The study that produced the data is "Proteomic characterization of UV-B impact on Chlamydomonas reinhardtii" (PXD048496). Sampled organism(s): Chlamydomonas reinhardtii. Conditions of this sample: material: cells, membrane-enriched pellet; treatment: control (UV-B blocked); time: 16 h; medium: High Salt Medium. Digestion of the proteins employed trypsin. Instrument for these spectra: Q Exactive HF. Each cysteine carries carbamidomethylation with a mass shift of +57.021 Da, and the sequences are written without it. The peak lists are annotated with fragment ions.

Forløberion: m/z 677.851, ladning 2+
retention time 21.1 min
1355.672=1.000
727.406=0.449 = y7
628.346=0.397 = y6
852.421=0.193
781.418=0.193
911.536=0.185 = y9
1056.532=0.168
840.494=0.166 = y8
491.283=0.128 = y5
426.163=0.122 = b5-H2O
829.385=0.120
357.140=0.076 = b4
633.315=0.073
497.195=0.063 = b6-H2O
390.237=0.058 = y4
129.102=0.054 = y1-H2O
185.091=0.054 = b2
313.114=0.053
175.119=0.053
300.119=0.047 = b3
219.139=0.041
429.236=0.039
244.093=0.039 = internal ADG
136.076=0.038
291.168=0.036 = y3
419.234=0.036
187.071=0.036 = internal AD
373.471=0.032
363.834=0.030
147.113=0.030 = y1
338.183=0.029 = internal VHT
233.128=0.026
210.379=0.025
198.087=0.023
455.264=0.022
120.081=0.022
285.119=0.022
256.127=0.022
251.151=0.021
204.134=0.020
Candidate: [+42.0106]-AADGSAIVHTVGSK
Reliability: 0.99
PTMs: acetylation on the N-terminus
Matched intensity: 46%
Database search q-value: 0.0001